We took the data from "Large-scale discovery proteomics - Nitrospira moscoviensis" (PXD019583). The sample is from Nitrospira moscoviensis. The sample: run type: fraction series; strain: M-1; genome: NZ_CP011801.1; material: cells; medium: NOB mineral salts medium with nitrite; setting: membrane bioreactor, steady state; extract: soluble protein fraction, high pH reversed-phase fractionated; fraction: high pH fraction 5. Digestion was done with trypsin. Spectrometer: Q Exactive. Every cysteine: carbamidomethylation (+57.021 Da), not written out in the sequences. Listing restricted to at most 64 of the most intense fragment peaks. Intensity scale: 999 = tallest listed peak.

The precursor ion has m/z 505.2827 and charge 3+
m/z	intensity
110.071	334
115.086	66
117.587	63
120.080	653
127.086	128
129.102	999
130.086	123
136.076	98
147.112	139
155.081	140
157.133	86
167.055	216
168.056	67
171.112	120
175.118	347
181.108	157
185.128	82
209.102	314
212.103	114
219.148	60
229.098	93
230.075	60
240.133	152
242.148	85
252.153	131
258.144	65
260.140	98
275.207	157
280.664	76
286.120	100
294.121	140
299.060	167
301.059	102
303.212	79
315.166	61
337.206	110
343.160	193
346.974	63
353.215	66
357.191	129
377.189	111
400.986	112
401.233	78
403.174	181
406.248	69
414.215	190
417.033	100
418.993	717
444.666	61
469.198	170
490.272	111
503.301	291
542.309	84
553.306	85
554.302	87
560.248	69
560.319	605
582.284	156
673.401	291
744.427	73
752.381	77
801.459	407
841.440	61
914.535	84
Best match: EKNDLLGALGPMKK [0.99]
Formula: C66H116N18O20S
Calculated monoisotopic mass: 1512.8334 Da
Matched intensity: 47%
Bond coverage: 9 of 13
Protein match: Hemoglobin-like protein HbN (Modular protein) (Modular protein) (NITMOv2_4131, A0A0K2GHS1)
Stretches of unproven order: E1-K2, N3-L5, G7-A8
Peaks accounted for:
  129.102 y1-H2O+
  130.086 y1-NH3+
  147.112 y1+
  240.133 b2-H2O+
  242.148 int(LGA)
  252.153 y4++
  258.144 b2+
  275.207 y2+
  280.664 y5++
  286.120 int(GPM)
  337.206 y6++
  343.160 int(NDL)
  357.191 b6++
  377.189 b7-NH3++
  401.233 y8++
  406.248 y3+
  414.215 int(GPMK)
  469.198 b4-H2O+
  503.301 y4+
  560.319 y5+
  582.284 b5-H2O+
  673.401 y6+
  752.381 b7-H2O+
  801.459 y8+
  841.440 b8+
  914.535 y9+